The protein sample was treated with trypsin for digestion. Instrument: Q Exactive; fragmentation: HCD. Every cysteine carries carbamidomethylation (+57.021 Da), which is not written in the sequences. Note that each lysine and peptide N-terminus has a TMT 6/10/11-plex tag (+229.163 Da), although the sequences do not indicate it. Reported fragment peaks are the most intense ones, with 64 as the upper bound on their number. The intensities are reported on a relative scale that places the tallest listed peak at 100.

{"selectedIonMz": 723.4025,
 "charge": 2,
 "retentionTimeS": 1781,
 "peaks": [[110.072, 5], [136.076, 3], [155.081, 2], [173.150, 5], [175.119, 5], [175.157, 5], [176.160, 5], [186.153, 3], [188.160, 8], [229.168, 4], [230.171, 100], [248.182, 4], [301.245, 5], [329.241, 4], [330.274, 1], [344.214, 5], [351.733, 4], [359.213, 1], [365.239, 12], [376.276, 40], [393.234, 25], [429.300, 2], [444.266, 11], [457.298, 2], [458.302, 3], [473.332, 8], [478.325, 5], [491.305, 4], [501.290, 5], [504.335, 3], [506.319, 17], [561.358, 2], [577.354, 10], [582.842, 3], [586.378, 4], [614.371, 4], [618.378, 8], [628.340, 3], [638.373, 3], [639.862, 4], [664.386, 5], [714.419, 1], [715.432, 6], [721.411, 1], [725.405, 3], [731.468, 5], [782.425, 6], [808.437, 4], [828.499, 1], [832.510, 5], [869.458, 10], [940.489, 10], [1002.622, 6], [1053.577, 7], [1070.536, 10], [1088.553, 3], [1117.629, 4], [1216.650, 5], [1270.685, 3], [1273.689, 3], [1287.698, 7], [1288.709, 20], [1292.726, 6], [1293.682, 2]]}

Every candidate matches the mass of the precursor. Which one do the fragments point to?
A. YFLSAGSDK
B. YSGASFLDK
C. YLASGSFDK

Result: C, YLASGSFDK.

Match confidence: probable
Peaks accounted for:
136.076: imm(Y)
230.171: whole tag
365.239: a1
376.276: y1
393.234: b1
478.325: a2
491.305: y2
506.319: b2
577.354: b3
638.373: y3
664.386: b4
721.411: b5
725.405: y4
782.425: y5
808.437: b6
869.458: y6
940.489: y7
1053.577: y8
1070.536: b8